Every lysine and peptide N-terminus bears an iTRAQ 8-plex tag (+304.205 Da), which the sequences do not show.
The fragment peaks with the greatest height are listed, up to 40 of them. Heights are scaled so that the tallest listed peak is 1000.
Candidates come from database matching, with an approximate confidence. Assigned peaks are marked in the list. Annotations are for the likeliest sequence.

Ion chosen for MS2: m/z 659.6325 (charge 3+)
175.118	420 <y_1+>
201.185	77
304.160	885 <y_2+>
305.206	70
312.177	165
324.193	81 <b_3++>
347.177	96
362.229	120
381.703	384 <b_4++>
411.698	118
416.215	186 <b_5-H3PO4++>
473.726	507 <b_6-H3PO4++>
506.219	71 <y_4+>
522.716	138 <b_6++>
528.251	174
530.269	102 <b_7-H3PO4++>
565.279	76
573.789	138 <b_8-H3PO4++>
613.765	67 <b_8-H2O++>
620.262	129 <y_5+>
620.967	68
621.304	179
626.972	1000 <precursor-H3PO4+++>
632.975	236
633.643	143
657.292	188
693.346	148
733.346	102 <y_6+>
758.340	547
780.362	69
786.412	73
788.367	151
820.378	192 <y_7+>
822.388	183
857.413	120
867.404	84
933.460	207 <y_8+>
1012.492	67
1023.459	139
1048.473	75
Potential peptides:
  ARDDS(+79.97)DLSLNSDER (near certain)
Modifications: phosphorylation on S5
Formula: C68[13C]7H126N24[15N]O35P
Theoretical neutral mass: 1975.8791 Da
Share of listed intensity explained: 58%
Backbone bonds with an ion: 9 of 13
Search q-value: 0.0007
Protein: Helicase-associated domain-containing protein (PHATRDRAFT_49441, B7GAL3)
Residues: 629-642
Neutral mass: 1975.876 Da
Order not fixed by the main ion series: A1-D3, S5-D6, S11-D12

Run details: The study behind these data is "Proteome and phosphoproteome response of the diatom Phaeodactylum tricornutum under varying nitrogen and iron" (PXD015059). In terms of species, the sample is from Phaeodactylum tricornutum. Conditions of this sample: material: cells. Digestion protease: trypsin. The mass spectrometer used for acquisition was LTQ Orbitrap Velos.